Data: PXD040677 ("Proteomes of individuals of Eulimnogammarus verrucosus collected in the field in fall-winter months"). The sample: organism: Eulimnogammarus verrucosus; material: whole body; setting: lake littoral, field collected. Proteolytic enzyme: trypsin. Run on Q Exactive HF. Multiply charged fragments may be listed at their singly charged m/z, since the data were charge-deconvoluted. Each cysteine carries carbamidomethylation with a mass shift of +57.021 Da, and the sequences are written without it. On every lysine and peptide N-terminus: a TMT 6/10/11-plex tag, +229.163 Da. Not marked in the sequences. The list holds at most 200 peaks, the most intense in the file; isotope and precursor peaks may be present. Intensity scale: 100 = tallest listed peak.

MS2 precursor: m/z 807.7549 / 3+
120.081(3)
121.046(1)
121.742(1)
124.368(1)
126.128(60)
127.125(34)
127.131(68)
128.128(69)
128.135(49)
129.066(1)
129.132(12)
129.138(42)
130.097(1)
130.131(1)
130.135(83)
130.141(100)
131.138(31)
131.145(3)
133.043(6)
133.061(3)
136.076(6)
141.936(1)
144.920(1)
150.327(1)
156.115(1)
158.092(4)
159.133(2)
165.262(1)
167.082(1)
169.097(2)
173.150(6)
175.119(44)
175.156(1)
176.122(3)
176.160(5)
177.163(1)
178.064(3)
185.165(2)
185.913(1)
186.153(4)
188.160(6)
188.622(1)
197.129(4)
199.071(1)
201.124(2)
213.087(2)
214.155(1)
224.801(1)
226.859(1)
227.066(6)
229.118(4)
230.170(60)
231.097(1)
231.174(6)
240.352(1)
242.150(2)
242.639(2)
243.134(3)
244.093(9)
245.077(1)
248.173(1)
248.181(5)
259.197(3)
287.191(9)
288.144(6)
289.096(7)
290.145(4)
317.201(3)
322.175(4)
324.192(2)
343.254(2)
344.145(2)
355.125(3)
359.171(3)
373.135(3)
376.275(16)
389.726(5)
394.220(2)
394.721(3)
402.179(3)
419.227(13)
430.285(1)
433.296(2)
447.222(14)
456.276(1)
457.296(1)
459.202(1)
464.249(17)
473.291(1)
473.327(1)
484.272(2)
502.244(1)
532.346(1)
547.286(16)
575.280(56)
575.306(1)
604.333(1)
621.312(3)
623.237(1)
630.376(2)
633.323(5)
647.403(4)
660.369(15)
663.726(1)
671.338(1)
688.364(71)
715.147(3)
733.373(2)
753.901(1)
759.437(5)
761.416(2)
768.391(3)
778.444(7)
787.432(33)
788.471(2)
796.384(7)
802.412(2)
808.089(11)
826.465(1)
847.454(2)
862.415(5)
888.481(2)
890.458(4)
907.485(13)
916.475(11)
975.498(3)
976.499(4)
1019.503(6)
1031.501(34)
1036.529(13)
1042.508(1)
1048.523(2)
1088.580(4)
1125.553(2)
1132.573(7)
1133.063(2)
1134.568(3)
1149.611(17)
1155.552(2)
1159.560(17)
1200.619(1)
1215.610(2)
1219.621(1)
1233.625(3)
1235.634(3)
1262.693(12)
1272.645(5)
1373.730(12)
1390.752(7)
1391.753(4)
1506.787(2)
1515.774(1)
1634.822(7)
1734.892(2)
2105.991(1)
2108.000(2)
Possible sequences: no reliable match
Neutral mass: 2420.243 Da